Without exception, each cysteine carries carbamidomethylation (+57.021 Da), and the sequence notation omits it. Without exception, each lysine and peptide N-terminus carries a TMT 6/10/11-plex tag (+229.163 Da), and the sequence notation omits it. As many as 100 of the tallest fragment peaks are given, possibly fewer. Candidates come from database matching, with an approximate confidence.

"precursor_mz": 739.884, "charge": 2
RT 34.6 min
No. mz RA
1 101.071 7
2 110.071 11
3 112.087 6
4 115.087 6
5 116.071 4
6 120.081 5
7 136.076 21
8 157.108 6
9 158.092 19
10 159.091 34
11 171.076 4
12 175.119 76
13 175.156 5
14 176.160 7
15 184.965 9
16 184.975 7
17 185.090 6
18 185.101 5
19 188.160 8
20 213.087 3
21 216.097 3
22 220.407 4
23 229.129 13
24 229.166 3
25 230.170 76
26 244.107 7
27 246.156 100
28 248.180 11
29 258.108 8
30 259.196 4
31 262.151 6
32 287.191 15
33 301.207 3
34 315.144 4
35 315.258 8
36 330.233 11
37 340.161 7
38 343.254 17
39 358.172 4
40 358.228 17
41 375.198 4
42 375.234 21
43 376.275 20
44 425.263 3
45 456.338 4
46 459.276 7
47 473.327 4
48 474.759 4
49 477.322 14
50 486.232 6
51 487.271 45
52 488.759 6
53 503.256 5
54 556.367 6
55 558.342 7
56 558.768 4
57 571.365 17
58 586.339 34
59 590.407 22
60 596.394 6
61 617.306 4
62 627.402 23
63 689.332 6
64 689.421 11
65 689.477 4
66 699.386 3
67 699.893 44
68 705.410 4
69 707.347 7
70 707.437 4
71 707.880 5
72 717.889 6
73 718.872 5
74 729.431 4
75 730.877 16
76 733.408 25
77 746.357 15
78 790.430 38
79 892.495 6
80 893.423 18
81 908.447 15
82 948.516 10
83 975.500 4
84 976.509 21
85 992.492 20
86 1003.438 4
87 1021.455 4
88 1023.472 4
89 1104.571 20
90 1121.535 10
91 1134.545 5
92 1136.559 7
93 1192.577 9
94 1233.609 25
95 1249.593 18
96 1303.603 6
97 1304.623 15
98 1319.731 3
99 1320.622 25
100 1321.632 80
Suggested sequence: GAEVFGWQEAR - high, 99%
Modified residues: only the fixed ones; Calculated mass: 1477.7517 Da; Intensity explained: 56%; Precursor neutral mass: 1477.753 Da
Peak identities: 246.156 (y2) | 175.119 (y1) | 230.170 (tag ion) | 487.271 (b3) | 790.430 (b6) | 159.091 (imm(W)) | 586.339 (b4) | 733.408 (b5) | 1233.609 (b9) | 976.509 (b7) | 1104.571 (b8) | 992.492 (y8) | 158.092 (y1-NH3) | 893.423 (y7) | 358.228 (b2) | 730.877 (prec-H2O++) | 287.191 (b1) | 746.357 (y6) | 229.129 (y2-NH3) | 330.233 (a2) | 1121.535 (y9) | 948.516 (a7) | 1192.577 (y10) | 258.108 (int. QE) | 244.107 (int. GW) | 459.276 (a3) | 558.342 (a4) | 101.071 (imm(Q)) | 112.087 (imm(R-NH3)) | 486.232 (y4-NH3) | 157.108 (y1-H2O) | 689.332 (y5) | 503.256 (y4) | 120.081 (imm(F)) | 375.198 (y3) | 358.172 (y3-NH3) | 259.196 (a1) | 315.144 (int. WQ) | 705.410 (a5)
Apparently also in the isolation window: ILDGTYPDTVR (2+, m/z 739.91): 375.234 (y3) | 456.338 (b2) | 571.365 (b3) | 729.431 (b5) | 892.495 (b6) | 908.447 (y8) | 1023.472 (y9) | 1136.559 (y10)

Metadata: The sample material stems from Oceanidesulfovibrio marinus. Sample conditions: run type: fraction series; strain: CS1; material: cells. The protein sample was treated with trypsin for digestion. Data were collected with HCD fragmentation on Q Exactive Plus.